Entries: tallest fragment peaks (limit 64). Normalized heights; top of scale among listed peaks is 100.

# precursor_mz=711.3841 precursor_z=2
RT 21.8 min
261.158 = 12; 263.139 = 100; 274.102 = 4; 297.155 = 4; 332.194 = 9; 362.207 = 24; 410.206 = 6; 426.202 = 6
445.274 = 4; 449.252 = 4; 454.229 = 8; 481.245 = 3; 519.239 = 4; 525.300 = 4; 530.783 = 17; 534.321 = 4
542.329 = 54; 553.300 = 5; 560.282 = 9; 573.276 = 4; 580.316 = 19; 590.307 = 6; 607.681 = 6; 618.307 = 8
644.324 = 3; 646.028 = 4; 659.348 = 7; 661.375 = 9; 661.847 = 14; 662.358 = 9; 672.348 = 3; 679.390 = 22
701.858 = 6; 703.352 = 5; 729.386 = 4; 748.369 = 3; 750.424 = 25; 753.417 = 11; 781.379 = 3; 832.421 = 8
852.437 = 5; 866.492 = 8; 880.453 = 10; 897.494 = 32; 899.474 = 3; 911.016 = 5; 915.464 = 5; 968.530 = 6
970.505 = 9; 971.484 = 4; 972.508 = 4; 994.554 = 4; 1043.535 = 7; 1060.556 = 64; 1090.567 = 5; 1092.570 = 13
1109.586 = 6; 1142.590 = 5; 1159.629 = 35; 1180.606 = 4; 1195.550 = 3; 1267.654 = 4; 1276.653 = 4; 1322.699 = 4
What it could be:
1. VYVYFAHPIANK, 0.99
Elemental formula: C70H100N16O16; Mass error: +2.3 ppm; Explained intensity: 69%; Bonds covered: 10 of 11; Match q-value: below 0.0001; Source protein: Lipoprotein (MXAN_0522, Q1DEY2); Location: 411-422; Residues the ladder does not order: N11-K12
Peak identities:
261.158 = 12 [y2]; 263.139 = 100 [b2]; 274.102 = 4 [none]; 297.155 = 4 [none]; 332.194 = 9 [y3]; 362.207 = 24 [b3]; 410.206 = 6 [int(VYF)]; 426.202 = 6 [int(YVY)]
445.274 = 4 [y4]; 449.252 = 4 [y8^2]; 454.229 = 8 [none]; 481.245 = 3 [int(VYFA)]; 519.239 = 4 [none]; 525.300 = 4 [y5-17]; 530.783 = 17 [y9^2]; 534.321 = 4 [none]
542.329 = 54 [y5]; 553.300 = 5 [none]; 560.282 = 9 [none]; 573.276 = 4 [none]; 580.316 = 19 [y10^2]; 590.307 = 6 [none]; 607.681 = 6 [none]; 618.307 = 8 [none]
644.324 = 3 [none]; 646.028 = 4 [none]; 659.348 = 7 [none]; 661.375 = 9 [none]; 661.847 = 14 [y11^2]; 662.358 = 9 [y6-17]; 672.348 = 3 [b5]; 679.390 = 22 [y6]
701.858 = 6 [none]; 703.352 = 5 [none]; 729.386 = 4 [none]; 748.369 = 3 [none]; 750.424 = 25 [y7]; 753.417 = 11 [none]; 781.379 = 3 [none]; 832.421 = 8 [none]
852.437 = 5 [none]; 866.492 = 8 [none]; 880.453 = 10 [none]; 897.494 = 32 [y8]; 899.474 = 3 [none]; 911.016 = 5 [none]; 915.464 = 5 [none]; 968.530 = 6 [none]
970.505 = 9 [none]; 971.484 = 4 [none]; 972.508 = 4 [none]; 994.554 = 4 [none]; 1043.535 = 7 [y9-17]; 1060.556 = 64 [y9]; 1090.567 = 5 [b9]; 1092.570 = 13 [none]
1109.586 = 6 [none]; 1142.590 = 5 [y10-17]; 1159.629 = 35 [y10]; 1180.606 = 4 [none]; 1195.550 = 3 [none]; 1267.654 = 4 [none]; 1276.653 = 4 [none]; 1322.699 = 4 [y11]
Likely interfering peptide: GVSADQISIVSYGK, 2+, precursor 712.37. Ions: 454.229 -> y4, 553.300 -> y5, 753.417 -> y7, 994.554 -> y9, 1109.586 -> y10, 1267.654 -> y12

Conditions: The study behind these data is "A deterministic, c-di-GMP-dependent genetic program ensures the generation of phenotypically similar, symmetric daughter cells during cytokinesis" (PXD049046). Sample: Myxococcus xanthus. Sample conditions: material: cells; treatment: biotin 100 µM and cephalexin 35 µg/ml; time: 4 h; medium: 1% CTT liquid medium; extract: streptavidin enrichment of biotinylated proteins, on-bead tryptic digest. Protein cleavage by trypsin. Instrument: Orbitrap Exploris 480; fragmentation: HCD.